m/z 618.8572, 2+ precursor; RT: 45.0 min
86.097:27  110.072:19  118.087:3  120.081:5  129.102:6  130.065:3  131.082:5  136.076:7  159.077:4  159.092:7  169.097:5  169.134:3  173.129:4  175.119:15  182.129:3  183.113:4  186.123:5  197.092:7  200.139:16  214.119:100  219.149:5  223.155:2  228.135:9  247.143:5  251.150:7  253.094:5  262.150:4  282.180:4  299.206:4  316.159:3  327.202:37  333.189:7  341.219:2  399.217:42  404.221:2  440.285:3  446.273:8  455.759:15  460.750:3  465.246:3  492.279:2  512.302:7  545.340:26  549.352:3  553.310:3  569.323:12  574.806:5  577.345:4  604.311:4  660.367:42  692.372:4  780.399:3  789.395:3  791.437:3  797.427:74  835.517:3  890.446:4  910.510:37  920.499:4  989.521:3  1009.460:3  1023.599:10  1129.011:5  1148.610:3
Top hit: VNILHDVLASR - 0.99
Chemical formula: C54H93N17O16 | Monoisotopic mass: 1235.6986 Da | Matched intensity: 84% | Protein match: DUF4234 domain-containing protein (FRAAL4469, Q0RHB9) | Location: 154-164 | Protein's organism: Frankia alni | Measured neutral mass: 1235.700 Da
Annotation: 175.119 y1, 262.150 y2, 333.189 y3, 446.273 y4, 545.340 y5, 660.367 y6, 797.427 y7, 399.217 y7 2+, 910.510 y8, 455.759 y8 2+, 1023.599 y9, 512.302 y9 2+, 569.323 y10 2+, 214.119 b2, 327.202 b3, 440.285 b4, 577.345 b5, 692.372 b6, 791.437 b7, 316.159 y3-NH3, 780.399 y7-NH3, 197.092 b2-NH3, 186.123 a2, 299.206 a3, 549.352 a5, 131.082 int. AS-CO, 159.077 int. AS, 200.139 int. NI-CO, 223.155 int. LH-CO, 228.135 int. NI, 251.150 int. LH, 253.094 int. HD, 341.219 int. NIL, 465.246 int. LHDV, 86.097 immonium L/I, 110.072 immonium H

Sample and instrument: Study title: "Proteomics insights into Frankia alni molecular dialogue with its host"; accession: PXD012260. organism=Frankia alni ACN14a. Sample conditions: strain: ACN14a. The peptides result from digestion with trypsin. The mass spectrometer was Q Exactive.